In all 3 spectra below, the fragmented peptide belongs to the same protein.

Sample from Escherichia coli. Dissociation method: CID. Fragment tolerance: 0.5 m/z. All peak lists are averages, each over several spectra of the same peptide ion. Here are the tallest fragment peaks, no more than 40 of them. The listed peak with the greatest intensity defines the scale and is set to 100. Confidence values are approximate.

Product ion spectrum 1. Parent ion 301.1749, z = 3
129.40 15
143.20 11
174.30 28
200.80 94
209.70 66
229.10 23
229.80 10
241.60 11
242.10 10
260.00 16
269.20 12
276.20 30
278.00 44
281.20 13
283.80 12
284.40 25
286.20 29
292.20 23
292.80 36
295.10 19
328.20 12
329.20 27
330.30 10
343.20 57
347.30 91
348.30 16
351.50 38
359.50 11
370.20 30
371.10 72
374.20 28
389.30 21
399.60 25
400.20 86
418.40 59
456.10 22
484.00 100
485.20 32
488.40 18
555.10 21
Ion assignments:
- 174.30: y3²⁺
- 209.70: y4²⁺
- 229.10: b2
- 276.20: y2
- 278.00: b6²⁺
- 347.30: y3
- 371.10: b4
- 418.40: y4
Peptide call: IDAAIAATR (99%)

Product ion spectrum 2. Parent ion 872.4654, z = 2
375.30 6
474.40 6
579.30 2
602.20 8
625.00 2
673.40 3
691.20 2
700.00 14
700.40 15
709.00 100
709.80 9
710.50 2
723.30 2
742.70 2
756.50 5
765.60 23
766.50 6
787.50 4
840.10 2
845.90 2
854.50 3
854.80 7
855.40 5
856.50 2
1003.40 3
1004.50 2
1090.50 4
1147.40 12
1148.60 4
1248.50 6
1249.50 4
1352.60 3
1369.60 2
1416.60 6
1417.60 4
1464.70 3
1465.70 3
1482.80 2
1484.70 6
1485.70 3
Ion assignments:
- 375.30: y3
- 474.40: y4
- 579.30: b6-H2O
- 602.20: y6
- 673.40: y7
- 700.00: y15-H2O²⁺
- 709.00: y15²⁺
- 723.30: b8-H2O
- 756.50: y16-H2O²⁺
- 765.60: y16²⁺
- 787.50: y8
- 1003.40: y10
- 1004.50: y10 iso1
- 1090.50: y11
- 1147.40: y12
- 1148.60: y12 iso1
- 1248.50: y13
- 1249.50: y13 iso1
- 1352.60: b15-NH3
- 1369.60: b15
- 1416.60: y15
- 1417.60: y15 iso1
- 1464.70: b16-H2O
- 1482.80: b16
Peptide call: LTLPATGSESNAGAVISR (99%)

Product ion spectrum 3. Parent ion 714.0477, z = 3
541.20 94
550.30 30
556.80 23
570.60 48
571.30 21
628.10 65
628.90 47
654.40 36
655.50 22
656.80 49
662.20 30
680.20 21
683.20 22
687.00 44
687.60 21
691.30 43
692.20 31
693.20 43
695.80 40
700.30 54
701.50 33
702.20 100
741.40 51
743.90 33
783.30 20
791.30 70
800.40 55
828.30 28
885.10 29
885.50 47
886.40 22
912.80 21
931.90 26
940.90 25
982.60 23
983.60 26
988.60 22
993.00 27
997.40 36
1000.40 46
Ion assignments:
- 541.20: y5
- 570.60: b11²⁺
- 628.10: b12²⁺
- 654.40: y6
- 656.80: b13²⁺
- 662.20: y19³⁺
- 700.30: b14²⁺
- 741.40: y7
- 743.90: b15²⁺
- 800.40: b16²⁺
- 828.30: y8
- 885.50: y9
- 886.40: y9 iso1
- 931.90: b19-H2O²⁺
- 940.90: b19²⁺
- 988.60: b20-H2O²⁺
- 993.00: y19²⁺
- 997.40: b20²⁺
- 1000.40: y10
Peptide call: GVPTHLSDYGLDGSSIPALLK (99%)

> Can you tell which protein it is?
NADPH-dependent aldehyde reductase YqhD (yqhD, Q46856).

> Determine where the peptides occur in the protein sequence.
LTLPATGSESNAGAVISR (137-154), IDAAIAATR (323-331), GVPTHLSDYGLDGSSIPALLK (338-358).

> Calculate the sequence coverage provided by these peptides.
Covered: 48 of 387 residues = 12%.